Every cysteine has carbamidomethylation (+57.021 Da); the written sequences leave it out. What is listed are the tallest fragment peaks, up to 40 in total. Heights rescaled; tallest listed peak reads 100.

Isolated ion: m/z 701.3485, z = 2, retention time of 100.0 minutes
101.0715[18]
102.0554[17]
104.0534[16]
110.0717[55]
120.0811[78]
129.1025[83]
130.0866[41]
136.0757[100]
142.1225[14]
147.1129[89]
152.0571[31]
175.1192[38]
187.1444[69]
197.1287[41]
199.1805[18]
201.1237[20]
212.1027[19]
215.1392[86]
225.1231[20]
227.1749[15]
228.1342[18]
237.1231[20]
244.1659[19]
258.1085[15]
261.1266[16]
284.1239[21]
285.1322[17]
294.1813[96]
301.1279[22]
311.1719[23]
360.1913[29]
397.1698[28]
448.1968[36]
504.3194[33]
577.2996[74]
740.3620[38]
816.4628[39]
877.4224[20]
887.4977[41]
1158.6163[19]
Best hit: ITYFHYPADFK 99%
Modified residues: none; Chemical formula: C70H92N14O17; Calculated monoisotopic mass: 1400.6765 Da; Backbone bonds with an ion: 6 of 10; Order not shown by the fragments: I1-T2, Y3-F4, P7-D9
Peak annotations:
110.0717: immonium H
120.0811: immonium F
129.1025: y1-H2O+
130.0866: y1-NH3+
136.0757: immonium Y
147.1129: y1+
187.1444: a2+
197.1287: b2-H2O+
215.1392: b2+
284.1239: PAD internal
285.1322: FH internal
294.1813: y2+
301.1279: HY internal
360.1913: b3-H2O+
448.1968: YFH internal
577.2996: y5+
740.3620: y6+
877.4224: y7+

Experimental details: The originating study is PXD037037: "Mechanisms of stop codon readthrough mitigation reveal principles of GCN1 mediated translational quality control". The study covers Caenorhabditis elegans and Homo sapiens. Digestion protease: trypsin. Fragmentation by HCD; spectra measured on Q Exactive HF.